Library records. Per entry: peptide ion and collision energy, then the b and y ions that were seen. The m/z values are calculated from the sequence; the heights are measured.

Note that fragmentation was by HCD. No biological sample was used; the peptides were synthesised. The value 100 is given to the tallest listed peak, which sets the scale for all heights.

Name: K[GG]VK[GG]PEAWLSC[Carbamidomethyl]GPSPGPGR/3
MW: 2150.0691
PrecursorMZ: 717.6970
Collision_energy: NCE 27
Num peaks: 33
175.12 3 y1+
242.14 7 y5++
329.19 4 y3+
334.18 5 y7++
342.21 13 b2+
362.69 4 y8++
386.21 5 y4+
441.25 2 b6++
442.71 17 y9++
483.27 46 y5+
486.22 10 y10++
534.29 18 b7++
542.76 4 y11++
570.30 9 y6+
584.35 23 b3+
590.83 26 b8++
634.34 10 b9++
667.35 49 y7+
714.36 4 b10++
724.37 71 y8+
742.87 8 b11++
784.37 10 y15++
810.45 5 b5+
834.91 4 b13++
881.48 18 b6+
884.40 45 y9+
905.44 9 y16++
971.44 100 y10+
1067.56 19 b7+
1084.52 25 y11+
1180.65 11 b8+
1267.68 4 b9+
1484.73 4 b11+

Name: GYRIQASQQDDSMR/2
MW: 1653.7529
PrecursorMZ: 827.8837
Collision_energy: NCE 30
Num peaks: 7
175.12 29 y1+
377.19 14 b3+
393.19 100 y3+
508.22 57 y4+
1037.43 14 y9+
1147.55 43 b10+
1262.58 43 b11+

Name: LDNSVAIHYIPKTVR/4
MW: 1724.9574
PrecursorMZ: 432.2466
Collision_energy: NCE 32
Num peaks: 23
175.12 11 y1+
229.12 13 b2+
274.19 4 y2+
300.70 17 y5++
338.53 5 y8+++
357.24 2 y6++
375.24 19 y3+
376.23 5 y9+++
399.91 6 y10+++
430.19 1 b4+
432.93 3 y11+++
438.77 4 y7++
503.33 9 y4+
507.30 82 y8++
563.84 17 y9++
599.36 60 y10++
600.38 100 y5+
648.89 21 y11++
692.41 26 y12++
713.47 34 y6+
876.53 58 y7+
1013.59 18 y8+
1126.67 2 y9+

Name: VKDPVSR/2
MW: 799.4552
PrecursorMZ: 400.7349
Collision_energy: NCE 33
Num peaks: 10
175.12 14 y1+
228.17 4 b2+
229.64 2 y4++
262.15 3 y2+
343.20 7 b3+
351.20 7 y6++
361.22 2 y3+
458.27 100 y4+
573.30 33 y5+
701.39 5 y6+

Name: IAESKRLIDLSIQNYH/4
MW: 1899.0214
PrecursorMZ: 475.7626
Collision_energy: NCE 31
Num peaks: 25
156.08 100 y1+
185.13 40 b2+
281.12 6 y4++
314.17 6 b3+
319.14 31 y2+
337.67 8 y5++
342.87 4 b9+++
343.20 3 b6++
399.75 2 b7++
401.20 1 b4+
409.57 4 b11+++
433.18 38 y3+
456.29 4 b8++
513.80 39 b9++
561.24 42 y4+
570.34 15 b10++
613.86 33 b11++
670.40 4 b12++
674.33 8 y5+
685.40 1 b6+
761.36 3 y6+
798.48 4 b7+
911.57 3 b8+
1026.59 8 b9+
1226.71 3 b11+

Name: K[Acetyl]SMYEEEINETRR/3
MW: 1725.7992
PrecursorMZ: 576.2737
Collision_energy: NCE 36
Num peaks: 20
175.12 14 y1+
216.64 2 y3++
258.14 11 b2+
338.18 1 y5++
389.19 6 b3+
394.72 10 y6++
432.27 5 y3+
459.24 11 y7++
523.76 17 y8++
561.31 1 y4+
588.29 18 y9++
669.82 49 y10++
675.35 3 y5+
735.34 71 y11++
778.85 100 y12++
788.44 2 y6+
917.48 2 y7+
1046.52 2 y8+
1175.57 2 y9+
1295.55 1 b10+